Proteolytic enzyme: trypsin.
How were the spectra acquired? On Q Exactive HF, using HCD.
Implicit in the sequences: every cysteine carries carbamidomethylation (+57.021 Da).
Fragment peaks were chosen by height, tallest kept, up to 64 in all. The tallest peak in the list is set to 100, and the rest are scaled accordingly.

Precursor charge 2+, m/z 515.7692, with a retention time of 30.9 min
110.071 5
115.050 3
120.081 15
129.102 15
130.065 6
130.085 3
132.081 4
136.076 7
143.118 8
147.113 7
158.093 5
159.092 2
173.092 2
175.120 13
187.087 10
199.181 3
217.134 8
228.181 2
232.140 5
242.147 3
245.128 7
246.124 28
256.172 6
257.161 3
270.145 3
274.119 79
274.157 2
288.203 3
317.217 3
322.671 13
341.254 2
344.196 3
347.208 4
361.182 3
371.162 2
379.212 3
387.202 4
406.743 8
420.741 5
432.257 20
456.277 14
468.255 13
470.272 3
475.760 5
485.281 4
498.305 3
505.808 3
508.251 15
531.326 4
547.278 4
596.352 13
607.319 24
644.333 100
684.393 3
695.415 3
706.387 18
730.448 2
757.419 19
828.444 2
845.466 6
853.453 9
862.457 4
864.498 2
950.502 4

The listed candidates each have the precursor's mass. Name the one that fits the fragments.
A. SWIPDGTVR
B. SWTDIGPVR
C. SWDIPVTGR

Final answer: A, SWIPDGTVR. Counting the matched b and y ions gives 9 for A, 4 for B and 6 for C.

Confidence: 99%
Peaks accounted for:
175.120: y1
432.257: y4
547.278: y5
644.333: y6
322.671: y6^2
757.419: y7
379.212: y7^2
274.119: b2
387.202: b3
158.093: y1-NH3
257.161: y2-NH3
246.124: a2
159.092: immonium W
Another precursor seems to contribute: RVPDKPFVVFEGR (3+), giving y2 232.140, y3 361.182, b4 468.255, y4 508.251, b5 596.352, y5 607.319, y6 706.387, y7 853.453, y8 950.502